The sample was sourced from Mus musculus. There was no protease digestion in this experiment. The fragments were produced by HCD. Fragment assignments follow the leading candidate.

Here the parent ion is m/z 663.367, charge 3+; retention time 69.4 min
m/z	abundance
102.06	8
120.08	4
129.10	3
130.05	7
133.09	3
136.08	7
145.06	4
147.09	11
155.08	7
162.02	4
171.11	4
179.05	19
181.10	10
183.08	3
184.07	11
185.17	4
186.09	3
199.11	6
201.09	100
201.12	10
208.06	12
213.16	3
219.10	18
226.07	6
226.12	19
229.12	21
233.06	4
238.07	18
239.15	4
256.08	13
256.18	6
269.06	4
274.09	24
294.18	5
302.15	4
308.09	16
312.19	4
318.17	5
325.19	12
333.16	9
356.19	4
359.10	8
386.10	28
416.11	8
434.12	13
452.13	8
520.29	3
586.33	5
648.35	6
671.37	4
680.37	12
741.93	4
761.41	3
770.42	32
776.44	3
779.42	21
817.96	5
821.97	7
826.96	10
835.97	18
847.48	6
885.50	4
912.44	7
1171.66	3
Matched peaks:
y2+ 219.10
y3+ 318.17
b2+ 256.18
b4+ 520.29
b5+ 648.35
b6+ 776.44
b7+ 847.48
b10+ 1171.66
b10++ 586.33
b12++ 680.37
b14++ 779.42
b15++ 835.97
b16++ 885.50
y2-H2O+ 201.09
b2-NH3+ 239.15
b12-H2O++ 671.37
b14-H2O++ 770.42
b15-H2O++ 826.96
internal TP-CO 171.11
internal TP-H2O 181.10
internal LV-CO 185.17
internal TP 199.11
internal VE-CO 201.12
internal LV 213.16
internal PQ 226.12
internal VE 229.12
internal PTL-H2O 294.18
internal PTL 312.19
internal PQV 325.19
immonium E 102.06
immonium Y 136.08
Candidate: VRYTQKAPQVSTPTLVEA
P(correct): 0.99
PTMs: none | Calculated mass: 1987.0738 Da | Share of listed intensity explained: 57% | Taxon: Mus musculus | Order not shown by the fragments: V1-R2, Y3-T4, P8-V10, S11-T12, P13-T14, E17-A18